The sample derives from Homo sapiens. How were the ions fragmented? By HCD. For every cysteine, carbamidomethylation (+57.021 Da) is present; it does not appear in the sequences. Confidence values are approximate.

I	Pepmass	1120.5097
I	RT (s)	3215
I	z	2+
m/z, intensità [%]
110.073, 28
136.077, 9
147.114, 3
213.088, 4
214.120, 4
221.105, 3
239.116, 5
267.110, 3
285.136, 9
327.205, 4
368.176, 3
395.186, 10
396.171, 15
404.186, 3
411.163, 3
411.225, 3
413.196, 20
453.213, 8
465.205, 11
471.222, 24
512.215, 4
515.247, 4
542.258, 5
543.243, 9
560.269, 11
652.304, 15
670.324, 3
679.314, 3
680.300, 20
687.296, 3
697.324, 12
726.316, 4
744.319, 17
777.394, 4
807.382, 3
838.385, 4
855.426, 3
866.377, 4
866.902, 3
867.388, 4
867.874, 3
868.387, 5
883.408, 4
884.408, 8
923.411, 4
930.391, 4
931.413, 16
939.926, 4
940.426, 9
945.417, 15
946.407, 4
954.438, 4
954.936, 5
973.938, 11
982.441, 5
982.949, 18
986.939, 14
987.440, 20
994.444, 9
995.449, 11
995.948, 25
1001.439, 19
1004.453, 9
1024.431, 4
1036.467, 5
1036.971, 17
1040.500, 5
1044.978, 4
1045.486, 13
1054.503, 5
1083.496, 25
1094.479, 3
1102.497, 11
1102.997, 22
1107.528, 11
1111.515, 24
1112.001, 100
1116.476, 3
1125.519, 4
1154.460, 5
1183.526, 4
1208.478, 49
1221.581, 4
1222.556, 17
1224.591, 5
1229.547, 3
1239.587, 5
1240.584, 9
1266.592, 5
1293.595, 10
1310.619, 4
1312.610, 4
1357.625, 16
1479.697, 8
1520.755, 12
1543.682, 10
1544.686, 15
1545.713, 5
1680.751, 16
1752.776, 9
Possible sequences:
#1 QFHFHWGAIDAWGSEHTVD | confident, 99%
PTMs: none | Molecular formula: C104H134N28O29 | Error: +7.9 ppm | Matched intensity: 62% | Cleavages seen: 14 of 18 | Protein: Carbonic anhydrase 5B, mitochondrial (CA5B, Q9Y2D0) | Position in protein: 128-146 | Species: Homo sapiens | Observed mass: 2239.005 Da
Annotation:
| m/z | ion |
|---|---|
| 110.073 | H immonium |
| 221.105 | internal HT-H2O |
| 239.116 | internal HT |
| 267.110 | internal EH |
| 285.136 | internal FH |
| 395.186 | b3-H2O |
| 396.171 | b3-NH3 |
| 411.163 | internal GSEH |
| 413.196 | b3 |
| 453.213 | y4-H2O |
| 471.222 | y4 |
| 542.258 | b4-H2O |
| 543.243 | b4-NH3 |
| 560.269 | b4 |
| 679.314 | y13(2+) |
| 680.300 | b5-NH3 |
| 687.296 | y6 |
| 697.324 | b5 |
| 726.316 | y7-H2O |
| 744.319 | y7 |
| 866.377 | b6-NH3 |
| 883.408 | b6 |
| 923.411 | b7-NH3 |
| 930.391 | y8 |
| 940.426 | b7 |
| 945.417 | b16-NH3(2+) |
| 973.938 | y17-H2O(2+) |
| 982.949 | y17(2+) |
| 994.444 | b8-NH3 |
| 995.449 | b17-H2O(2+) |
| 995.948 | b17-NH3(2+) |
| 1001.439 | y9 |
| 1004.453 | b17(2+) |
| 1044.978 | b18-H2O(2+) |
| 1045.486 | b18-NH3(2+) |
| 1107.528 | b9-NH3 |
| 1111.515 | prec-H2O(2+) |
| 1112.001 | prec-NH3(2+) |
| 1116.476 | y10 |
| 1221.581 | b10-H2O |
| 1222.556 | b10-NH3 |
| 1229.547 | y11 |
| 1239.587 | b10 |
| 1293.595 | b11-NH3 |
| 1310.619 | b11 |
| 1357.625 | y13 |
| 1543.682 | y14 |
| 1544.686 | y14 13C |
| 1680.751 | y15 |
| 1752.776 | b15-NH3 |